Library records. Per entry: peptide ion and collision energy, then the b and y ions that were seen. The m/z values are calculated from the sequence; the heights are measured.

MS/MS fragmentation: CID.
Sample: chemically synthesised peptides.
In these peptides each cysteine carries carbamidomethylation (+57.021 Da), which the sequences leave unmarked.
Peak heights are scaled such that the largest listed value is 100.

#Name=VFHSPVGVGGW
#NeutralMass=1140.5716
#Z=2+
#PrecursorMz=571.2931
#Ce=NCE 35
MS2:
205.097,32% y1
262.119,12% y2
319.140,44% y3
384.203,4% b3
418.208,8% y4
440.737,2% b9(2+)
469.248,5% b10(2+)
471.235,6% b4
475.230,30% y5
667.356,35% b6
671.351,5% y7
724.378,9% b7
758.383,5% y8
823.446,100% b8
880.468,15% b9
895.442,2% y9
937.489,22% b10

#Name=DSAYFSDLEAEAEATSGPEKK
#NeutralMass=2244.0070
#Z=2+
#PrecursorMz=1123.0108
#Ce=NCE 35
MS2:
437.167,7% b4
501.303,7% y4
558.325,17% y5
584.235,10% b5
609.304,2% y12(2+)
645.357,22% y6
671.267,8% b6
673.825,1% y13(2+)
730.367,5% y14(2+)
746.404,27% y7
786.294,9% b7
787.881,5% y15(2+)
817.441,49% y8
831.397,19% y16(2+)
899.378,11% b8
904.931,44% y17(2+)
946.484,36% y9
986.463,41% y18(2+)
1017.521,76% y10
1021.981,20% y19(2+)
1028.421,17% b9
1049.958,4% b20(2+)
1065.497,43% y20(2+)
1099.458,10% b10
1146.564,44% y11
1217.601,100% y12
1228.500,13% b11
1299.538,8% b12
1346.643,67% y13
1428.580,9% b13
1459.728,58% y14
1499.617,6% b14
1574.754,30% y15
1600.665,4% b15
1661.786,46% y16
1687.697,2% b16
1744.718,2% b17
1808.855,21% y17
1970.814,4% b19
1971.918,4% y18

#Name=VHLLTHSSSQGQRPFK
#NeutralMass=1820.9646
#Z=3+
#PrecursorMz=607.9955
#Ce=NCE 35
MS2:
237.135,12% b2
350.219,8% b3
351.208,2% b6(2+)
391.234,1% y3
463.303,2% b4
517.773,1% y9(2+)
547.335,2% y4
561.289,3% y10(2+)
564.350,1% b5
629.818,4% y11(2+)
680.342,11% y12(2+)
716.376,3% b13(2+)
732.415,2% y6
736.884,30% y13(2+)
793.426,100% y14(2+)
838.437,3% b15(2+)
861.955,1% y15(2+)

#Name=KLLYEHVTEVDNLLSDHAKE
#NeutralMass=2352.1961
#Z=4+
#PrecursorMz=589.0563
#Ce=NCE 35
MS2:
200.431,2% y5(3+)
242.186,4% b2
276.155,4% y2
300.143,1% y5(2+)
324.192,1% b5(2+)
328.855,1% b8(3+)
343.659,7% y6(2+)
347.193,3% y3
355.270,3% b3
381.188,6% y10(3+)
392.721,19% b6(2+)
400.201,8% y7(2+)
414.210,1% y11(3+)
442.255,19% b7(2+)
443.235,3% b11(3+)
456.743,5% y8(2+)
481.249,1% b12(3+)
484.251,11% y4
490.907,3% y13(3+)
492.779,8% b8(2+)
513.764,11% y9(2+)
518.334,4% b4
518.944,4% b13(3+)
523.930,3% y14(3+)
556.638,3% b14(3+)
557.301,9% b9(2+)
569.616,7% y15(3+)
571.278,23% y10(2+)
599.278,7% y5
606.835,7% b10(2+)
612.630,2% y16(3+)
620.812,10% y11(2+)
647.376,4% b5
664.348,21% b11(2+)
666.985,16% y17(3+)
669.678,4% b17(3+)
685.333,11% y12(2+)
686.310,56% y6
693.357,19% b18(3+)
704.680,41% y18(3+)
721.370,73% b12(2+)
735.857,100% y13(2+)
742.374,69% y19(3+)
777.912,60% b13(2+)
784.435,16% b6
785.391,22% y14(2+)
799.394,29% y7
834.454,5% b14(2+)
853.921,4% y15(2+)
883.504,3% b7
912.479,2% y8
918.442,3% y16(2+)
935.483,3% b16(2+)
999.974,2% y17(2+)
1026.521,2% y9
1039.531,3% b18(2+)
1141.548,1% y10

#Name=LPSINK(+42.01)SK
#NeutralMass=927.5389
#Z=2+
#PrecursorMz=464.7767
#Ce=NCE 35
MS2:
147.113,4% y1
211.144,8% b2
298.176,3% b3
359.708,5% y6(2+)
404.250,2% y3
408.235,100% y7(2+)
411.260,2% b4
518.293,8% y4
631.377,4% y5
695.409,1% b6
718.409,23% y6
782.441,5% b7
815.462,7% y7

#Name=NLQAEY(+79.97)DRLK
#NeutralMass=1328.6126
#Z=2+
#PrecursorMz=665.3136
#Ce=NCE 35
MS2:
228.134,8% b2
260.197,2% y2
356.193,24% b3
387.681,2% y5(2+)
416.298,17% y3
427.230,10% b4
452.202,4% y6(2+)
487.721,11% y7(2+)
531.325,12% y4
535.719,2% b8(2+)
551.750,42% y8(2+)
556.273,14% b5
592.261,6% b9(2+)
608.292,32% y9(2+)
774.355,35% y5
799.302,4% b6
903.397,40% y6
914.329,12% b7
974.434,100% y7
1070.430,6% b8
1102.493,15% y8
1183.514,23% b9
1215.577,4% y9

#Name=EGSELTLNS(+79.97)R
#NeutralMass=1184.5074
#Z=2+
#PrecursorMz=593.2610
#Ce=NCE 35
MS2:
175.119,3% y1
274.103,2% b3
335.650,1% y5(2+)
342.117,8% y2
392.192,1% y6(2+)
403.146,4% b4
456.160,32% y3
456.713,6% y7(2+)
500.229,7% y8(2+)
516.230,16% b5
528.740,6% y9(2+)
569.244,49% y4
617.278,3% b6
670.292,100% y5
730.362,4% b7
783.376,25% y6
844.405,2% b8
912.419,3% y7
1011.403,1% b9

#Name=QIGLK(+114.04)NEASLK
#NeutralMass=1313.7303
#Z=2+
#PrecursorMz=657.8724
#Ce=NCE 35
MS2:
242.150,7% b2
260.197,12% y2
299.171,2% b3
347.229,37% y3
384.722,4% b6(2+)
412.255,5% b4
418.266,32% y4
449.243,2% b7(2+)
452.248,25% y7(2+)
484.762,3% b8(2+)
508.790,20% y8(2+)
528.278,12% b9(2+)
537.301,100% y9(2+)
547.309,21% y5
584.820,8% b10(2+)
593.843,13% y10(2+)
661.352,61% y6
768.436,2% b6
897.479,4% b7
903.489,63% y7
968.516,4% b8
1016.573,3% y8
1055.548,4% b9
1073.595,51% y9
1168.632,12% b10
1186.679,14% y10

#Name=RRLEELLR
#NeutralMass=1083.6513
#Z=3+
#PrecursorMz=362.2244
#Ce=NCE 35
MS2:
157.108,11% b2(2+)
175.119,48% y1
201.147,4% y3(2+)
213.650,8% b3(2+)
278.172,42% b4(2+)
288.203,42% y2
313.210,9% b2
330.190,9% y5(2+)
342.693,100% b5(2+)
386.732,2% y6(2+)
399.235,57% b6(2+)
401.287,56% y3
426.294,2% b3
455.777,64% b7(2+)
464.782,42% y7(2+)
530.330,38% y4
555.336,1% b4
659.372,5% y5
772.456,5% y6
797.463,2% b6

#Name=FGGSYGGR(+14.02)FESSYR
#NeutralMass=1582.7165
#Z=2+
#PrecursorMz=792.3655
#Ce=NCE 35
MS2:
262.119,3% b3
338.182,6% y2
349.151,2% b4
425.214,8% y3
472.225,1% b9(2+)
479.741,4% y7(2+)
508.251,3% y8(2+)
512.246,100% y4
536.746,5% b10(2+)
536.762,3% y9(2+)
569.235,3% b6
580.262,4% b11(2+)
618.294,10% y10(2+)
623.778,6% b12(2+)
626.257,1% b7
641.289,15% y5
661.810,7% y11(2+)
690.321,19% y12(2+)
705.310,5% b13(2+)
718.831,9% y13(2+)
788.357,4% y6
796.374,3% b8
943.442,8% b9
958.474,2% y7
1015.496,1% y8
1072.517,93% y9
1159.517,11% b11
1246.549,15% b12
1379.634,2% y12
1409.612,32% b13